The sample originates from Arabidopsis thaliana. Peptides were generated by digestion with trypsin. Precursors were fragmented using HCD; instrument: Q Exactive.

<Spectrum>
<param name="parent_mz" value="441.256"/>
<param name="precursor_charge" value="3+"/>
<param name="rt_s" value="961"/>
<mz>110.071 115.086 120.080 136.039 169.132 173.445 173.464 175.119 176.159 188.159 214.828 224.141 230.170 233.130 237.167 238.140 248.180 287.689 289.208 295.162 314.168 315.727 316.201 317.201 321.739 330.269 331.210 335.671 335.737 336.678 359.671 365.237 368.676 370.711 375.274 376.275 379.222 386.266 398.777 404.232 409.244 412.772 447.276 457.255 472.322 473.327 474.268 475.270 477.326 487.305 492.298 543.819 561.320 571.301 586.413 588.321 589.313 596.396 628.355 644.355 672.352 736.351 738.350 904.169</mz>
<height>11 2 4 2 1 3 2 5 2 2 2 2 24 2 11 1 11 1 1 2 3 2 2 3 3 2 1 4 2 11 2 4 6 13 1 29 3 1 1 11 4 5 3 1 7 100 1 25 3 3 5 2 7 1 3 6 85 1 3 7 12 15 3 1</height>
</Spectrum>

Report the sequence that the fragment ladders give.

The 3+ precursor at m/z 441.256 corresponds to a neutral mass of 1320.746 Da.

Start at 19.018 (water plus a proton) and follow the y series from the C-terminus:
y1 376.275: +357.257 = K(+229.16)
y2 473.327: +97.052 = P
y3 586.413: +113.086 = L/I
Spacing between the final y ion and MH+: 735.34 = a gap, not read here

b fragments, read from the N-terminus, starting with one proton (1.007):
b1 317.201: +316.194 = S with the terminal +229.16
b2 404.232: +87.031 = S
b3 475.270: +71.038 = A
b4 589.313: +114.043 = N
b5 736.351: +147.038 = M(+15.99)
How far from the last b ion to MH+ minus water? 567.39 = a gap, not read here

So the match is (+229.16)-SSANM(+15.99)IPK(+229.16), and its mass works out to 1320.748 Da. Telling L from I takes more than these masses.

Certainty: 99%
Fragment assignments: y2 = 473.327; b4 = 589.313; y1 = 376.275; b3 = 475.270; whole tag = 230.170; b5 = 736.351; b5-CH4SO = 672.352; y2(2+) = 237.167; b2 = 404.232; a4 = 561.320; y3 = 586.413; a3 = 447.276; b1 = 317.201; a1 = 289.208; b4-H2O = 571.301; b3-H2O = 457.255